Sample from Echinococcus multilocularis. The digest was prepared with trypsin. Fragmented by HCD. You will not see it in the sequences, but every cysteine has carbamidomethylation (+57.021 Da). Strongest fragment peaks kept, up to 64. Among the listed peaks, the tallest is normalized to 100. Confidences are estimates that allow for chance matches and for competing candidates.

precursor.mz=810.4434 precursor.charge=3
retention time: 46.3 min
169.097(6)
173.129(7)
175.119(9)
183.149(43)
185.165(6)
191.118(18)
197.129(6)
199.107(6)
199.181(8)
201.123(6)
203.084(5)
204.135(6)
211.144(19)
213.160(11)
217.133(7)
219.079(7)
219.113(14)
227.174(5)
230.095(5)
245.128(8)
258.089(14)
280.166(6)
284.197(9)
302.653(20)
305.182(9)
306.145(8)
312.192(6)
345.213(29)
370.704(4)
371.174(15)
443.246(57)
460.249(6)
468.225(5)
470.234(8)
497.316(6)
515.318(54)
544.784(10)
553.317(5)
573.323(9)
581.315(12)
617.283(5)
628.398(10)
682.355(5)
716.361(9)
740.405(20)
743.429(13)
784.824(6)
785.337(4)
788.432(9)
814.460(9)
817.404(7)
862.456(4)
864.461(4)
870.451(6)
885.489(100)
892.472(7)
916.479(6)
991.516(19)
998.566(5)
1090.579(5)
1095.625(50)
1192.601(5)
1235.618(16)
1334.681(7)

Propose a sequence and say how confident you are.
FASLSLKDEPFVPLPCLPLTGK
Reliability: 99%

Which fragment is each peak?
int PL-CO at 183.149, a2 at 191.118, int VP at 197.129, y4-NH3++ at 201.123, y2 at 204.135, int PL at 211.144, int PF-CO at 217.133, b2 at 219.113, int PC-CO at 230.095, int PF at 245.128, int PC at 258.089, y3 at 305.182, b3 at 306.145, int PLT at 312.192, int LPC at 371.174, y8++ at 443.246, int PLPC at 468.225, y5-H2O at 497.316, y5 at 515.318, b10++ at 544.784, int PLPCL at 581.315, y6 at 628.398, int PCLPLT at 682.355, y7 at 788.432, b8 at 862.456, y8 at 885.489, b16-H2O++ at 892.472, b9 at 991.516, y9 at 998.566, y10 at 1095.625, b11 at 1235.618, b12 at 1334.681
Probably mixed in: VLAMEPNGGYDAMNDRYVDMIAAGIIDPTK [z=4] - b2 at 213.160, b3 at 284.197, y3 at 345.213, y5 at 573.323, y7 at 743.429